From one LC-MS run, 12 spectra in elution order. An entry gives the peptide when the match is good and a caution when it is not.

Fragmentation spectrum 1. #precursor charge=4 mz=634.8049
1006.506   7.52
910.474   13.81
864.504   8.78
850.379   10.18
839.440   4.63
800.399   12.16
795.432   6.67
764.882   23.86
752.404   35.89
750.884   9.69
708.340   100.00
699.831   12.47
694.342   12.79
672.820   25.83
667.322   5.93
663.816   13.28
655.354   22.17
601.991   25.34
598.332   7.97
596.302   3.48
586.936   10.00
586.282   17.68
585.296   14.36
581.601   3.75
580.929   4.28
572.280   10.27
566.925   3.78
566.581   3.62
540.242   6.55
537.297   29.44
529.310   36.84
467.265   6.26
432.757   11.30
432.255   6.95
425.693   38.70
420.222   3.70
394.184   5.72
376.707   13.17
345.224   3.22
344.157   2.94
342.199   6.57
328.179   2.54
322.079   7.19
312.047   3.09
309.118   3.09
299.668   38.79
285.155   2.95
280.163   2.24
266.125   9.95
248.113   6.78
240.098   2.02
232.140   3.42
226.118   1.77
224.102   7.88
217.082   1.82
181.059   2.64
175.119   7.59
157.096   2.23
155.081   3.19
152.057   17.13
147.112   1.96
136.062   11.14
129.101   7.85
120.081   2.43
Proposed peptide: GAHQGNLASGLHSNAIASPGS(+79.97)PSLGR (very high, 99%)
Protein match: Tensin-1 (TNS1, Q9HBL0); Termini: one end was not made by the enzyme
Annotation:
175.12: y(1)
232.14: y(2)
345.22: y(3)
432.26: y(4)
529.31: y(5)
850.38: y(8)
425.69: y(8)^2+
266.13: b(3)
394.18: b(4)
1006.51: b(11)
572.28: b(12)^2+
672.82: b(14)^2+
708.34: b(15)^2+
764.88: b(16)^2+
800.40: b(17)^2+
598.33: y(6)-H3PO4
299.67: y(6)-H3PO4^2+
655.35: y(7)-H3PO4
328.18: y(7)-H3PO4^2+
752.40: y(8)-H3PO4
376.71: y(8)-H3PO4^2+
839.44: y(9)-H3PO4
420.22: y(9)-H3PO4^2+
910.47: y(10)-H3PO4
248.11: b(3)-H2O
663.82: b(14)-H2O^2+
699.83: b(15)-NH3^2+
155.08: int PG
285.16: int GNL
322.08: int PGS(+79.97)

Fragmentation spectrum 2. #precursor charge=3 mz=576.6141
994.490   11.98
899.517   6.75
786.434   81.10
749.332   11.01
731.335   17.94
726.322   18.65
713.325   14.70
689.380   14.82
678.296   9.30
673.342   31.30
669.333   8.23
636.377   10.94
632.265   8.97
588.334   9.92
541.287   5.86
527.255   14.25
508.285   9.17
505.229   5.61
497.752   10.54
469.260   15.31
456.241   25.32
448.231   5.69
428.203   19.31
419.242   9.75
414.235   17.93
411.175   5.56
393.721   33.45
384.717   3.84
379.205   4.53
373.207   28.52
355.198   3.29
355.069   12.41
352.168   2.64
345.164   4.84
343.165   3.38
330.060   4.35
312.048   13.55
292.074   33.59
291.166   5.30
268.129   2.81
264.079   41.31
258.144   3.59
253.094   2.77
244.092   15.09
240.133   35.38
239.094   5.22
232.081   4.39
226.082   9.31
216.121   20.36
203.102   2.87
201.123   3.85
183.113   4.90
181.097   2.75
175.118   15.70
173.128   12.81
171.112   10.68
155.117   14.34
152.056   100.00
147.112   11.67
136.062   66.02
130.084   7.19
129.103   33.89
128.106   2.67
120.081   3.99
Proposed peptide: LSQS(+79.97)M(+15.99)SVLPTSKPEK (low, 50%); alternatively LSQSM(+15.99)S(+79.97)VLPTSKPEK (very low, 35%); alternatively LS(+79.97)QSM(+15.99)SVLPTSKPEK (very low, 15%)
The fragments leave the site open.
Protein match: Rab11 family-interacting protein 1 (RAB11FIP1, Q6WKZ4)
Annotation, taking the likeliest candidate:
147.11: y(1)
373.21: y(3)
588.33: y(5)
689.38: y(6)
786.43: y(7)
393.72: y(7)^2+
899.52: y(8)
201.12: b(2)
129.10: y(1)-H2O
130.08: y(1)-NH3
258.14: y(2)-H2O
355.20: y(3)-H2O
384.72: y(7)-H2O^2+
183.11: b(2)-H2O
632.27: b(6)-H3PO4
731.34: b(7)-H3PO4
173.13: a(2)
414.24: int PTSK

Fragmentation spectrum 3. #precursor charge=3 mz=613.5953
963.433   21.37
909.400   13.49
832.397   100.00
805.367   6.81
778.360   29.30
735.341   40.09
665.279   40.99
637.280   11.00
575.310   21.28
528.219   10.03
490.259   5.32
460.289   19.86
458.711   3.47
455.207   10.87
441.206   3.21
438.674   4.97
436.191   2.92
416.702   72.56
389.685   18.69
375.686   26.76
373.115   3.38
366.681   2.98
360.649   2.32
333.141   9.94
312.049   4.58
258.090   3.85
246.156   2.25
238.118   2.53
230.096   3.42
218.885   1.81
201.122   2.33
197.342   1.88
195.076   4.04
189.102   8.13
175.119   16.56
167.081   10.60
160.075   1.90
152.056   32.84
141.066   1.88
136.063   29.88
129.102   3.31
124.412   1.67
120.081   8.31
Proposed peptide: S(+79.97)FSSHHLMPC(+57.02)DTLAR (low, 45%); alternatively SFS(+79.97)SHHLMPC(+57.02)DTLAR (very low, 30%); alternatively SFSS(+79.97)HHLMPC(+57.02)DTLAR (very low, 25%)
The fragments leave the site open.
Protein match: Rho GTPase-activating protein 23 (ARHGAP23, Q9P227)
Annotation, taking the likeliest candidate:
175.12: y(1)
246.16: y(2)
460.29: y(4)
575.31: y(5)
735.34: y(6)
832.40: y(7)
416.70: y(7)^2+
963.43: y(8)
438.67: b(7)^2+
528.22: b(5)-H3PO4
665.28: b(6)-H3PO4
333.14: b(6)-H3PO4^2+
778.36: b(7)-H3PO4
389.69: b(7)-H3PO4^2+
909.40: b(8)-H3PO4
455.21: b(8)-H3PO4^2+
230.10: int PC(+57.02)-CO
258.09: int PC(+57.02)
373.12: int PC(+57.02)D
120.08: Imm-F

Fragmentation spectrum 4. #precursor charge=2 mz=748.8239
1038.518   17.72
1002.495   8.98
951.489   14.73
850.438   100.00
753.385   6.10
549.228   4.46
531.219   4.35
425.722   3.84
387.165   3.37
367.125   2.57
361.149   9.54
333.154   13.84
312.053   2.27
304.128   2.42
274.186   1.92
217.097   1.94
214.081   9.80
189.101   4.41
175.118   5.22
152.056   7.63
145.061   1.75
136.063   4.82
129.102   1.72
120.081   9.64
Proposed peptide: SGS(+79.97)FSTPGSATYVR (high, 85%); alternatively S(+79.97)GSFSTPGSATYVR (very low, 15%)
The fragments leave the site open.
Protein match: Signal-induced proliferation-associated 1-like protein 3 (SIPA1L3, O60292); Termini: one end was not made by the enzyme
Annotation, taking the likeliest candidate:
175.12: y(1)
274.19: y(2)
753.39: y(7)
850.44: y(8)
425.72: y(8)^2+
951.49: y(9)
1038.52: y(10)
145.06: b(2)
312.05: b(3)
214.08: b(3)-H3PO4
361.15: b(4)-H3PO4
549.23: b(6)-H3PO4
120.08: Imm-F

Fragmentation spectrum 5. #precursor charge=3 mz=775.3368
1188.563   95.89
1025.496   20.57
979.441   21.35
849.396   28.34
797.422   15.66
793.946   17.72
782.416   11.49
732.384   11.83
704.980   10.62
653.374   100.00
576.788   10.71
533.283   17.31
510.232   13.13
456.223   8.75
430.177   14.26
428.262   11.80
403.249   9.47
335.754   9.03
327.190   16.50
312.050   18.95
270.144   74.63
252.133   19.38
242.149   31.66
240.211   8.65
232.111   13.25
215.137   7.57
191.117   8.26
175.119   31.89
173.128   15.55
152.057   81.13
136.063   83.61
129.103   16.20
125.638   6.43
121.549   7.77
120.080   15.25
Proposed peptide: S(+79.97)SLC(+57.02)VN(+0.98)GSHIYNEEPQGPVR (high, 90%)
Protein match: Rab11 family-interacting protein 5 (RAB11FIP5, Q9BXF6)
Annotation:
175.12: y(1)
428.26: y(4)
653.37: y(6)
327.19: y(6)^2+
782.42: y(7)
1025.50: y(9)
1188.56: y(10)
849.40: y(15)^2+
270.14: b(3)-H3PO4
430.18: b(4)-H3PO4

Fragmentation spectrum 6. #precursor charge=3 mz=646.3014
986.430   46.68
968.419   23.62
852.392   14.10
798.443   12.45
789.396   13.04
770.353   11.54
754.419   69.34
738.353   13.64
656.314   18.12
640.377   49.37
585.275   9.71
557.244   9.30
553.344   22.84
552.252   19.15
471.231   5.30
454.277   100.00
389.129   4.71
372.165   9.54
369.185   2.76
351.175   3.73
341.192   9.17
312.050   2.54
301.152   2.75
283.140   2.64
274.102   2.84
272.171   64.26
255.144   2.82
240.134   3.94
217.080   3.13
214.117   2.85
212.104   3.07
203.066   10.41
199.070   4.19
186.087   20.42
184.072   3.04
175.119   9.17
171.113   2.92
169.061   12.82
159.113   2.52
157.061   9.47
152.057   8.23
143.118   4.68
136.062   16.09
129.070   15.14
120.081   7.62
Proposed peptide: GQSFHVNSEVNSVLS(+79.97)PR (very high, 99%)
Protein match: Pumilio homolog 1 (PUM1, Q14671); Termini: one end was not made by the enzyme
Annotation:
175.12: y(1)
272.17: y(2)
552.25: y(4)
738.35: y(6)
852.39: y(7)
186.09: b(2)
557.24: b(5)
656.31: b(6)
770.35: b(7)
986.43: b(9)
255.14: y(2)-NH3
341.19: y(3)-H3PO4
454.28: y(4)-H3PO4
553.34: y(5)-H3PO4
640.38: y(6)-H3PO4
754.42: y(7)-H3PO4
169.06: b(2)-NH3
968.42: b(9)-H2O
199.07: int SE-H2O
214.12: int VN
217.08: int SE
283.14: int VNS-H2O
301.15: int VNS
351.18: int HVN
372.17: int SFH
471.23: int SFHV
120.08: Imm-F

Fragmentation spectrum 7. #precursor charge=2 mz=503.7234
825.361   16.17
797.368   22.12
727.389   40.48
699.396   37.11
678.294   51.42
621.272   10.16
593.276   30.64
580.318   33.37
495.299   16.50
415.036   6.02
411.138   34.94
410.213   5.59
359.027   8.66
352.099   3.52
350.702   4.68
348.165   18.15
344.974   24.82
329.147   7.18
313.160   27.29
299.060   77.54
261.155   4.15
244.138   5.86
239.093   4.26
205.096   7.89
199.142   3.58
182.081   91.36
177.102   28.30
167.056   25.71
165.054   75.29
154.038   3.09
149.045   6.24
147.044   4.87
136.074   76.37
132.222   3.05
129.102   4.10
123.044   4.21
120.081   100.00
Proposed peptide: SRS(+79.97)PLGFY (very high, 98%)
Protein match: RNA-binding protein 12B (RBM12B, Q8IXT5); Termini: one end was not made by the enzyme
Annotation:
182.08: y(1)
329.15: y(2)
244.14: b(2)
411.14: b(3)
621.27: b(5)
678.29: b(6)
825.36: b(7)
313.16: b(3)-H3PO4
410.21: b(4)-H3PO4
580.32: b(6)-H3PO4
727.39: b(7)-H3PO4
593.28: a(5)
797.37: a(7)
177.10: int GF-CO
205.10: int GF
120.08: Imm-F
136.07: Imm-Y

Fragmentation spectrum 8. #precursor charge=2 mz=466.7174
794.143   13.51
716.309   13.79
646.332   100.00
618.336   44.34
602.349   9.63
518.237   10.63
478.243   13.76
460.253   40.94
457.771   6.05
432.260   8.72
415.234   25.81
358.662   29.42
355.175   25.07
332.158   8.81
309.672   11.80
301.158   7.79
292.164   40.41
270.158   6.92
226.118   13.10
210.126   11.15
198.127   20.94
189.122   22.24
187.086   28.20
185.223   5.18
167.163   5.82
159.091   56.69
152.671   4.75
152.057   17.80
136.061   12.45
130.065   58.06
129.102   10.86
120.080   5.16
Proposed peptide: KYS(+79.97)VWIG (very high, 98%)
Termini: one end was not made by the enzyme
Annotation:
189.12: y(2)
292.16: b(2)
460.25: b(4)-H3PO4
646.33: b(5)-H3PO4
159.09: Imm-W

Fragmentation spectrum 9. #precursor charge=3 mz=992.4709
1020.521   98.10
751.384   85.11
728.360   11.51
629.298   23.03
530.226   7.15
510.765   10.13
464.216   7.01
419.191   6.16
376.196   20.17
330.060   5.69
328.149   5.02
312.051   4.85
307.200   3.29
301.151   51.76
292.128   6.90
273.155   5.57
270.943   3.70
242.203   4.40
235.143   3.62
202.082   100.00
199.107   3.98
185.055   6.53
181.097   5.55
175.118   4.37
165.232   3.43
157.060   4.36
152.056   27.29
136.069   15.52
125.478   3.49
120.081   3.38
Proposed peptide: SNVYQPT(+79.97)EMAVVLN(+0.98)GGTIPTAPPSHTGR (low, 50%)
Annotation:
175.12: y(1)
751.38: y(7)
376.20: y(7)^2+
1020.52: y(10)
510.77: y(10)^2+
202.08: b(2)
301.15: b(3)
464.22: b(4)
185.06: b(2)-NH3
273.16: a(3)
181.10: int PT-H2O
199.11: int PT
292.13: int YQ

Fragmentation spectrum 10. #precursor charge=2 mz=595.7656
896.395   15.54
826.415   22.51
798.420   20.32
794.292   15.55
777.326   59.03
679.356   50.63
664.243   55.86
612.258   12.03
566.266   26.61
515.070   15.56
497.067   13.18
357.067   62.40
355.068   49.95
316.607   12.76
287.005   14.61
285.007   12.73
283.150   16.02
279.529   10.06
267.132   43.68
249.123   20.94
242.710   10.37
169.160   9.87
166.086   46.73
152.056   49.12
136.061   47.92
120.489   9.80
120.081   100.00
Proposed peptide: RGS(+79.97)GPEIFTF (very high, 99%)
Protein match: Radiation-inducible immediate-early gene IEX-1 (IER3, P46695); Termini: one end was not made by the enzyme
Annotation:
166.09: y(1)
267.13: y(2)
664.24: b(6)
777.33: b(7)
249.12: y(2)-H2O
283.15: b(3)-H3PO4
566.27: b(6)-H3PO4
679.36: b(7)-H3PO4
826.42: b(8)-H3PO4
120.08: Imm-F

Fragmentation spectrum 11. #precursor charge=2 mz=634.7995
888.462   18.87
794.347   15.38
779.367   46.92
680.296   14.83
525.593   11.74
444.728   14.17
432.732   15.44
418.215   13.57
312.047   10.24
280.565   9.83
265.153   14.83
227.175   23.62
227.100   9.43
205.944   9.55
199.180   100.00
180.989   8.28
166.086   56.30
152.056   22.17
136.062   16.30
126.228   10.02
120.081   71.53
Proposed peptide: ILS(+79.97)DVTHSAVF (low, 40%); alternatively ILSDVTHS(+79.97)AVF (very low, 20%); alternatively ILSDVT(+79.97)HSAVF (very low, 10%)
The fragments leave the site open.
Annotation, taking the likeliest candidate:
166.09: y(1)
265.15: y(2)
227.18: b(2)
418.22: b(8)-H3PO4^2+
199.18: a(2)
120.08: Imm-F

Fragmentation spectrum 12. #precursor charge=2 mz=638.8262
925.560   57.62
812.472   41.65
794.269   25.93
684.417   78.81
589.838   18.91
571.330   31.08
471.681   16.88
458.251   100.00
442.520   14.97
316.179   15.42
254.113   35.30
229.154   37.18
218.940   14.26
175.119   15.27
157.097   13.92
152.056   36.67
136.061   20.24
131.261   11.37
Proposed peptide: S(+79.97)PSLQLLPWR (high, 90%); alternatively SPS(+79.97)LQLLPWR (very low, 10%)
The fragments leave the site open.
Protein match: RelA-associated inhibitor (PPP1R13L, Q8WUF5); Termini: one end was not made by the enzyme
Annotation, taking the likeliest candidate:
175.12: y(1)
458.25: y(3)
571.33: y(4)
684.42: y(5)
812.47: y(6)
925.56: y(7)
254.11: b(3)-H3PO4
589.84: parent-H3PO4^2+

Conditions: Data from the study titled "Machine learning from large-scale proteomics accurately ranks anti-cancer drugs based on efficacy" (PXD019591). The sample under study is from Homo sapiens. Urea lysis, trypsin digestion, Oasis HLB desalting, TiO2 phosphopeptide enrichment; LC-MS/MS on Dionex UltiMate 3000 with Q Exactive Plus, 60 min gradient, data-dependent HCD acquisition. Sample details: material: cancer cell line. Protease used: trypsin. Measurements were performed with Q Exactive Plus as the instrument.